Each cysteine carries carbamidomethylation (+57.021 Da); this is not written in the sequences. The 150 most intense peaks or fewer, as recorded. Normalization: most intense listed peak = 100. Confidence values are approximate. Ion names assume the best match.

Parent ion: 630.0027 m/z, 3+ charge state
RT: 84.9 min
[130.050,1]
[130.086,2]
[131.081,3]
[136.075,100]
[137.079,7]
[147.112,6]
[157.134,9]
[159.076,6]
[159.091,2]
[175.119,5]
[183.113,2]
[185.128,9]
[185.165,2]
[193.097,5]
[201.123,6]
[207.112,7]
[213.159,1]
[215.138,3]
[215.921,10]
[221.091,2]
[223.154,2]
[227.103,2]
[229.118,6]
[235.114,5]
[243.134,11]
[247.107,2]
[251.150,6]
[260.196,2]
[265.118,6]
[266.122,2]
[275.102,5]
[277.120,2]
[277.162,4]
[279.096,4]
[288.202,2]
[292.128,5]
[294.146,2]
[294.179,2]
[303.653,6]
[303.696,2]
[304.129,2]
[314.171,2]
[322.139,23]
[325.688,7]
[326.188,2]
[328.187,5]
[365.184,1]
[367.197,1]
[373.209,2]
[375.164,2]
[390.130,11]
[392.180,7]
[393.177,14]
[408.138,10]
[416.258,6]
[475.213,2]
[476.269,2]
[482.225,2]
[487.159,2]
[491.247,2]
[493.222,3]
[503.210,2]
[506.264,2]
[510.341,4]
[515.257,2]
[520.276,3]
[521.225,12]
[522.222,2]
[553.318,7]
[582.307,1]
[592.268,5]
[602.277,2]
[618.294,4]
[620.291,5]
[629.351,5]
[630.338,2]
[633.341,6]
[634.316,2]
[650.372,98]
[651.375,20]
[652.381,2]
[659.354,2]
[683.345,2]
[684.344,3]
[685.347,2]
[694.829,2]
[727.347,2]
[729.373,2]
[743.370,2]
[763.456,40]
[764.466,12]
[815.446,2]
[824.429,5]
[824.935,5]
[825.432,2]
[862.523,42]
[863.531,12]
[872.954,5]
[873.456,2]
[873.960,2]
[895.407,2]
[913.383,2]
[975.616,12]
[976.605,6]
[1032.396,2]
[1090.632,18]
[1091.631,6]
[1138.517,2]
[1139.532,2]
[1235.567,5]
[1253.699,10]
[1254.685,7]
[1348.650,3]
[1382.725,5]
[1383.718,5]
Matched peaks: immonium Y at 136.075; y5 at 650.372; y7 at 862.523; y6 at 763.456; b3 at 322.139; y5 isotope at 651.375; y9 at 1090.632; b4 at 393.177; y6 isotope at 764.466; y7 isotope at 863.531; y8 at 975.616; internal-IEYD at 521.225; internal-EYD-H2O at 390.130; internal-IE at 243.134; internal-EYD at 408.138; y10 at 1253.699; internal-AI-CO at 157.134; internal-AI at 185.128; y5++ at 325.688; internal-YDI at 392.180; y4 at 553.318; immonium Y isotope at 137.079; y9 isotope at 1091.631; internal-DI-CO at 201.123; b2 at 159.076; y5-NH3 at 633.341; internal-DI at 229.118; y3 at 416.258; y1 at 175.119; internal-GYA at 292.128; y11 at 1382.725; internal-GY-CO at 193.097; internal-DIV at 328.187; y11 isotope at 1383.718; y4++ at 277.162; internal-YD at 279.096; internal-IE-CO at 215.138; a2 at 131.081; internal-GY at 221.091; b8 at 913.383; b5 at 506.264; internal-YDIV at 491.247; internal-AIE at 314.171; internal-IV-CO at 185.165; b4-H2O at 375.164; b3-H2O at 304.129; y2 at 288.202; y5++ isotope at 326.188; internal-HQ at 266.122; y5 2nd isotope at 652.381; a3 at 294.146; internal-IV at 213.159
Interpretation: TGYAIEYDIVLPHQLR
Assignment confidence: near certain, 99%
Mods: none
Calculated monoisotopic mass: 1886.9890 Da
Bonds covered: 14 of 15
Protein: tRNA uridine 5-carboxymethylaminomethyl modification enzyme MnmG (mnmG, Q8DRS6)
Residues: 342-357
Residues whose order the peaks leave open: T1-G2

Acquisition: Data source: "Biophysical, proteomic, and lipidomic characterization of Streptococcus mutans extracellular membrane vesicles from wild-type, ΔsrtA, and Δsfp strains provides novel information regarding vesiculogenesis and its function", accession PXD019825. The sample is from Streptococcus mutans serotype C. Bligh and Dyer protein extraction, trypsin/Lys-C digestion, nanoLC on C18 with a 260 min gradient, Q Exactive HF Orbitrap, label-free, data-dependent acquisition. Sample details: material: cytoplasmic membrane; medium: Terleckyj defined medium; genotype: wild type. The proteins had been digested by trypsin. The mass spectrometer used for acquisition was Q Exactive HF.